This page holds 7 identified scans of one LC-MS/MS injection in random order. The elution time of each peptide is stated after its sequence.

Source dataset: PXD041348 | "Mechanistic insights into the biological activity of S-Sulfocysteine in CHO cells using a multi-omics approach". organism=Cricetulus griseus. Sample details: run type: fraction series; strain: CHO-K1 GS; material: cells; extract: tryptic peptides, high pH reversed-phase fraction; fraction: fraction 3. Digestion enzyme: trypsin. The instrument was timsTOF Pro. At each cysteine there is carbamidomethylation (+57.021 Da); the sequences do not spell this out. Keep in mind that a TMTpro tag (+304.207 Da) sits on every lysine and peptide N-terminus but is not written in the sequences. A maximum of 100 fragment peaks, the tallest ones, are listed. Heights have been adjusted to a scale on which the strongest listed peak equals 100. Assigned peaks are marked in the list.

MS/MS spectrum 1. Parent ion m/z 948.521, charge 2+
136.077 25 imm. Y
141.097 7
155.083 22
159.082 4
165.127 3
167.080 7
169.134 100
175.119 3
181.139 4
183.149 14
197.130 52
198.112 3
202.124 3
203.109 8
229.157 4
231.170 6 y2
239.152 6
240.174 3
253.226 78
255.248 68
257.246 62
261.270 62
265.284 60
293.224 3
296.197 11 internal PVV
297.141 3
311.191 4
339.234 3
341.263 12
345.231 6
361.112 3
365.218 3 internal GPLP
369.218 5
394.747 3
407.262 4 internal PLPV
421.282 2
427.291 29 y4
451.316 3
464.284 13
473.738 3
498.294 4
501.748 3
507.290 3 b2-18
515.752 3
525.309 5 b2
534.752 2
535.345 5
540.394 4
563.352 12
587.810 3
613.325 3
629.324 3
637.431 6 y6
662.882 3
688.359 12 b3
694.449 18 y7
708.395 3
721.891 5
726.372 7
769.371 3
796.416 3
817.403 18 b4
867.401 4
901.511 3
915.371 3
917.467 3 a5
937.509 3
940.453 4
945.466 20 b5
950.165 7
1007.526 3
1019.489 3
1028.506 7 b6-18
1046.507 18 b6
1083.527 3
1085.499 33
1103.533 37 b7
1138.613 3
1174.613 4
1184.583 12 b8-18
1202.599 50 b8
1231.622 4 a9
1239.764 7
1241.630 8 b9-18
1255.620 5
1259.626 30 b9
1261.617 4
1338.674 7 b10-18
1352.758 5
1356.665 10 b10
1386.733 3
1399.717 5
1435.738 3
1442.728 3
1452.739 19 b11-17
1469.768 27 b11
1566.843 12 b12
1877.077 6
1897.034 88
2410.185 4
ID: GYYEQTGVGPLPVVL, 0.99
Retention time: 165.3 min

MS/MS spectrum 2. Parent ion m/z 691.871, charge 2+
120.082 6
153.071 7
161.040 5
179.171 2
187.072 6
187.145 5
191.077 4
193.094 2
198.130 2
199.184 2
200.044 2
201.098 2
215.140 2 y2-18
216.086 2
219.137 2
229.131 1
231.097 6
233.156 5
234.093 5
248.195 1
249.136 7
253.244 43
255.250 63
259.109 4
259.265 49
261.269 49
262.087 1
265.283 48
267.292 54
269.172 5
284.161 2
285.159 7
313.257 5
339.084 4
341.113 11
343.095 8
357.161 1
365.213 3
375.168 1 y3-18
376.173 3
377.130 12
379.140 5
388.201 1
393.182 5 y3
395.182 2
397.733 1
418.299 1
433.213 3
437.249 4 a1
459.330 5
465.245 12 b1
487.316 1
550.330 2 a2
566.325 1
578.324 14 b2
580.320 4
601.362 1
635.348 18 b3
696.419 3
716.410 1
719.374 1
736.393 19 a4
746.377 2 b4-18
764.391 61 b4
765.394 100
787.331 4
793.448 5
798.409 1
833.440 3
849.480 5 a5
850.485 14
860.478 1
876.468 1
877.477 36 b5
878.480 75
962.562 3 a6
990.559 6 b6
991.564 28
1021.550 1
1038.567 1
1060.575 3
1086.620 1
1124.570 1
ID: CLGELICTL, 0.98
Retention time: 161.7 min

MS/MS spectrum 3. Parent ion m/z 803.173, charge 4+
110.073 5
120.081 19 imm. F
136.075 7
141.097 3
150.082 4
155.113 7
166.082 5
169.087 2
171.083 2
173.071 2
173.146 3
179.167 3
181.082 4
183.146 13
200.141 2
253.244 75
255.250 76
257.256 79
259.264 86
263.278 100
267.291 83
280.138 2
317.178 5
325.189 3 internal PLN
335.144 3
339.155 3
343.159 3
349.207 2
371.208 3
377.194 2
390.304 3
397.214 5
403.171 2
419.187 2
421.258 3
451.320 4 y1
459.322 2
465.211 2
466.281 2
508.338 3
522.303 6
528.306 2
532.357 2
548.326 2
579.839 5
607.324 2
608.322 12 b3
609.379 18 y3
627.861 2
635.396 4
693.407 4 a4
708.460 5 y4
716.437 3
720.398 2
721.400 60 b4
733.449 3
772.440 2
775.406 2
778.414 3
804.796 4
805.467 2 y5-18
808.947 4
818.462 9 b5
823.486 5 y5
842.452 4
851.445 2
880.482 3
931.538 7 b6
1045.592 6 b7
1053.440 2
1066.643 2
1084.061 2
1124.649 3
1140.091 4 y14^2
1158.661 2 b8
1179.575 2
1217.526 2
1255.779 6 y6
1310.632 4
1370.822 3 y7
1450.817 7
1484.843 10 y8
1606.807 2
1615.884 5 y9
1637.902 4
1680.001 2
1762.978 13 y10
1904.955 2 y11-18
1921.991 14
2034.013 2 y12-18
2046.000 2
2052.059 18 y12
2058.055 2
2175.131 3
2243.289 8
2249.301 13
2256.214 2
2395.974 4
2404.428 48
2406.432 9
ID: STDLPLNIECFMNDKDVSAK, 0.90
Retention time: 148.5 min

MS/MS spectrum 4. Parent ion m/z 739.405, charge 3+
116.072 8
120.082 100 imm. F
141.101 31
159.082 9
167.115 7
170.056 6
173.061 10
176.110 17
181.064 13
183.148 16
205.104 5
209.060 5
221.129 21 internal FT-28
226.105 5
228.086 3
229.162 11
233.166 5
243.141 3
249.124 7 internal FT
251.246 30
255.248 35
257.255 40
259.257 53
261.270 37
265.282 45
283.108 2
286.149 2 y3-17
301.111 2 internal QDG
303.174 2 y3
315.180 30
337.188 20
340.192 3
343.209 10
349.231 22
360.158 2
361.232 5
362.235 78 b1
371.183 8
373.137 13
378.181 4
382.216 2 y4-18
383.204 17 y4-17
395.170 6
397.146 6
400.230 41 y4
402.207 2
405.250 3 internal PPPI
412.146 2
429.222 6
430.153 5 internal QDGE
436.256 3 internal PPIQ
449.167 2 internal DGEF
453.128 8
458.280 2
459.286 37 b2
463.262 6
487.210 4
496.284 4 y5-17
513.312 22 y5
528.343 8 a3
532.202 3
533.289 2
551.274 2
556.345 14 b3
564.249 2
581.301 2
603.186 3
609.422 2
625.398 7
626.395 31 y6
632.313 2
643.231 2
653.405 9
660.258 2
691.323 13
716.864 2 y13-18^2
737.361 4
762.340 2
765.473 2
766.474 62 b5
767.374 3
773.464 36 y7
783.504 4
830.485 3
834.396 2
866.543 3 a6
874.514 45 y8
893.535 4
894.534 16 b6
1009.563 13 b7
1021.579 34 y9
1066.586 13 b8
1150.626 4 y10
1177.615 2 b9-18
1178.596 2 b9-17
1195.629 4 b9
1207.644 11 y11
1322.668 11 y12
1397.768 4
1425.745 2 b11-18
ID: GPPPIQDGEFTFLLPAGR, 0.99
Retention time: 154.1 min

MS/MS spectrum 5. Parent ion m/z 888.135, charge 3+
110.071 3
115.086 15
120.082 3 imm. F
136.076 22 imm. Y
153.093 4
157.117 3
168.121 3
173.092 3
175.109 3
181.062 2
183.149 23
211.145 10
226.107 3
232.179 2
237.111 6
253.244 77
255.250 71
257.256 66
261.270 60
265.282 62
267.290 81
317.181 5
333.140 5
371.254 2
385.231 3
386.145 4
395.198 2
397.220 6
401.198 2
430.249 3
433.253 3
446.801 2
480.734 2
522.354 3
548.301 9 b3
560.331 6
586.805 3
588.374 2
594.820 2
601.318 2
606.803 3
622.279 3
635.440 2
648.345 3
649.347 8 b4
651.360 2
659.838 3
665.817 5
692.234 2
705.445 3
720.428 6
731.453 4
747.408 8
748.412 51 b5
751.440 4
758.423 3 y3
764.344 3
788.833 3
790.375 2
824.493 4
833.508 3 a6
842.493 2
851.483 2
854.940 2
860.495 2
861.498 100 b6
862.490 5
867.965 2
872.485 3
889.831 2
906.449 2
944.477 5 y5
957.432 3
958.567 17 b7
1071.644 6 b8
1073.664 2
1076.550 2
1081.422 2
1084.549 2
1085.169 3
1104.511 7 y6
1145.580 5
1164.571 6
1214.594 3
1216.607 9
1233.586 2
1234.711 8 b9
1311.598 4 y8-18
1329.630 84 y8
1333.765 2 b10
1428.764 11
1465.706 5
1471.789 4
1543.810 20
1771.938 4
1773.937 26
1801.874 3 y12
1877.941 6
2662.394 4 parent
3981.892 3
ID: AGDTVIPLYVPQCGECKF, 0.99
Retention time: 144.9 min

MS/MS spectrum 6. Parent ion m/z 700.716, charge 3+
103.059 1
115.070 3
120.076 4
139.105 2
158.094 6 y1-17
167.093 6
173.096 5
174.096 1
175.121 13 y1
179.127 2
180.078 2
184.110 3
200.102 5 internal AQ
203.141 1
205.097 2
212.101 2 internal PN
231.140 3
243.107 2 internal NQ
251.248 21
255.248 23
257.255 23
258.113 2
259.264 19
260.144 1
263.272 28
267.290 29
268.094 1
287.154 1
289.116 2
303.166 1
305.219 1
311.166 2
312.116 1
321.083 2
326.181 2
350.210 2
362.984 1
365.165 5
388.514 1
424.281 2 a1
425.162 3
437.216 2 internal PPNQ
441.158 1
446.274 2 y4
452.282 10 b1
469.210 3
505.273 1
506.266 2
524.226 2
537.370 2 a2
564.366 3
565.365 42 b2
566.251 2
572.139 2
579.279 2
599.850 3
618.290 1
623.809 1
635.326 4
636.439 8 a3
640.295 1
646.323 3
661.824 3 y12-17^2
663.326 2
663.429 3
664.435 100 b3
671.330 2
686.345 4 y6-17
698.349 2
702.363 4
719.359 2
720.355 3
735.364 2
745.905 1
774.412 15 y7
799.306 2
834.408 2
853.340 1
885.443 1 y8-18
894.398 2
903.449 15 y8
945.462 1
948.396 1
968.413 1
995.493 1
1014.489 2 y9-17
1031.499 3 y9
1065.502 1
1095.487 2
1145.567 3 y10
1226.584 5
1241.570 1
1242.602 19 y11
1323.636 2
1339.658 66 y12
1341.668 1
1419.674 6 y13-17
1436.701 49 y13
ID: FLVPPPNQEAQEAVTR, 0.99
Retention time: 110.5 min

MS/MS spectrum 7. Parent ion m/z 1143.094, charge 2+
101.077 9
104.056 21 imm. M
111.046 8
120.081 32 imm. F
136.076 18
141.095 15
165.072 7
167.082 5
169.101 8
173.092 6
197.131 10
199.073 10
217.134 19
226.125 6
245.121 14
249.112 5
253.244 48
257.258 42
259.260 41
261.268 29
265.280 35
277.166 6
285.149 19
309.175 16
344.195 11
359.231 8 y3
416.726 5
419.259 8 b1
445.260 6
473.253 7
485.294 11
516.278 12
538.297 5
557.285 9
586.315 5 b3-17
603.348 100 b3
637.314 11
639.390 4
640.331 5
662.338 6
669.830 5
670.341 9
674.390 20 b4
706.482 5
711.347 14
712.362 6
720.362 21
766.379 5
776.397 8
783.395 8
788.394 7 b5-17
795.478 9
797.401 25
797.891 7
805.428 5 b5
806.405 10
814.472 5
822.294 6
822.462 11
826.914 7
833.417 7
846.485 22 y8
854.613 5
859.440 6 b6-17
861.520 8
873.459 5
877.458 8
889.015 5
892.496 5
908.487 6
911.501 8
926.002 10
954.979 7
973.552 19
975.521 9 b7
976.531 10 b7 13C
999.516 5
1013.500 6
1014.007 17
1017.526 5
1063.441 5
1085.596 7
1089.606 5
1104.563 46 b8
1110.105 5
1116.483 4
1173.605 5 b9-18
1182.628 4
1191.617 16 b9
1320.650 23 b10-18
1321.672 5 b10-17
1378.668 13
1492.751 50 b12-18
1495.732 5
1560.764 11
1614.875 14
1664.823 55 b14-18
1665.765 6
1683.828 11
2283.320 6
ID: NPSAMAVESFTATAPFVQI, 0.99
Retention time: 170.5 min